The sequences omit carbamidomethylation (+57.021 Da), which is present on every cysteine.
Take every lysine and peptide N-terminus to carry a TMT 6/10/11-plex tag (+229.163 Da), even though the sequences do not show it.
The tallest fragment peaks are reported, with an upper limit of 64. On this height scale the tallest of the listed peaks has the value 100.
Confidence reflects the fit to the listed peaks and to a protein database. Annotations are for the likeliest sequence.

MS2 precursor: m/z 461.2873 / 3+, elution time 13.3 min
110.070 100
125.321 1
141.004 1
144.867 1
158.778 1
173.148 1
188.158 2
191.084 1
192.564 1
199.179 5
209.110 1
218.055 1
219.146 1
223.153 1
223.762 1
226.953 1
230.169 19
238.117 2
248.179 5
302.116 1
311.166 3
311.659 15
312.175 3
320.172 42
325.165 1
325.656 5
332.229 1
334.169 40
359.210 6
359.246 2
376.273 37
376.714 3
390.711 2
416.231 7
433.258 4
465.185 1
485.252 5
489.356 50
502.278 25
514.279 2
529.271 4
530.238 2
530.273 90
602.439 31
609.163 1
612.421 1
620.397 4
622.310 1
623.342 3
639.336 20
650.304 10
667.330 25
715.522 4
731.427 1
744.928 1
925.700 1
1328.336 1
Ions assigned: 376.273: y1 | 489.356: y2 | 602.439: y3 | 715.522: y4 | 359.210: b1 | 416.231: b2 | 530.273: b3 | 667.330: b4 | 334.169: b4^2 | 390.711: b5^2 | 359.246: y1-NH3 | 650.304: b4-NH3 | 325.165: b4-H2O^2 | 325.656: b4-NH3^2 | 502.278: a3 | 639.336: a4 | 110.070: imm. H | 230.169: cleaved tag
Assignment: EGNHLILK
Match confidence: 0.99
Molecular formula: C57[13C]8H110N14[15N]2O16; Error: -6.8 ppm; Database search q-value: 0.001; Order not fixed by the main ion series: none

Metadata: Proteolysis was carried out with trypsin. The peptide ions were fragmented by HCD.